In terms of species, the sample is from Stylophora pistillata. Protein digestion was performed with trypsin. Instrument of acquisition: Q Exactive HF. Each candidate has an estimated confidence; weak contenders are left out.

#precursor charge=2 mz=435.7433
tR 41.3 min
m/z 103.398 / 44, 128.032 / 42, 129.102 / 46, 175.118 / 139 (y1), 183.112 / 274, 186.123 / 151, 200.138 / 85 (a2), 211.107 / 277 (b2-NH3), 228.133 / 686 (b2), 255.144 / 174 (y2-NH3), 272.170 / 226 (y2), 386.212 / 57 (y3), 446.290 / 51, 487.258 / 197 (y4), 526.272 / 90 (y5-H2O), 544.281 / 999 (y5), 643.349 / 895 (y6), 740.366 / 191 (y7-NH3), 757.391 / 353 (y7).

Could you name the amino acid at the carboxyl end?
Arginine, R.

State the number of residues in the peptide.
Its length is 8 residues.

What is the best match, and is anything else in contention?
LNVGTNPR, probability 99%

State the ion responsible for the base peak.
The peak at m/z 544.281 is y5: the last 5 residues (GTNPR), charge 1+.

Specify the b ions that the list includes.
b2.

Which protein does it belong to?
Laminin G domain-containing protein (M1T225), residues 129 to 136; it is shared, with other genes numbering 1.